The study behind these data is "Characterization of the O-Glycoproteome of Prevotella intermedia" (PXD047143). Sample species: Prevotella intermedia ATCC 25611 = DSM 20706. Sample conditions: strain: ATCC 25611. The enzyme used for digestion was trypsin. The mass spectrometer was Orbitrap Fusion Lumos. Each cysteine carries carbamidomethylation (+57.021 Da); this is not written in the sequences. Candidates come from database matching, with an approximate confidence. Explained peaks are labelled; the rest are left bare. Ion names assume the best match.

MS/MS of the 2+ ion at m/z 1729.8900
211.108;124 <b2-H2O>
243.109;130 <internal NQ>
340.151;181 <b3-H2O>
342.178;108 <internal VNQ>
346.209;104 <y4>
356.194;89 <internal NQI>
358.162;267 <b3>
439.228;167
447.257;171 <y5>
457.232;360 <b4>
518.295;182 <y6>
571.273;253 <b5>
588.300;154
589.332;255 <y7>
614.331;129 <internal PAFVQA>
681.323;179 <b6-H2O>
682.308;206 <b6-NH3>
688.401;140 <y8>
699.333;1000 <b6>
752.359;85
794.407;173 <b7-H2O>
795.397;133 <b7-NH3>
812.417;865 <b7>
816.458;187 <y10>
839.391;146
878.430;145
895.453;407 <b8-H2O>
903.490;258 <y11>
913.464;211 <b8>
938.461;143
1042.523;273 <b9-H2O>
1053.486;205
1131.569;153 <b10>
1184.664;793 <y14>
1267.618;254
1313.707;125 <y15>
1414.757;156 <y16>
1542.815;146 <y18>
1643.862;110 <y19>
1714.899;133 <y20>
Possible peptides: {"(+42.01)-VSEVNQITFAAPAFVQATGATEPALSGAVAATAAGK": "probable, 90%"}
Mods: acetylation on the N-terminus
Elemental formula: C153H244N40O51
Theoretical neutral mass: 3457.7729 Da
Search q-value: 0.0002
Precursor neutral mass: 3457.765 Da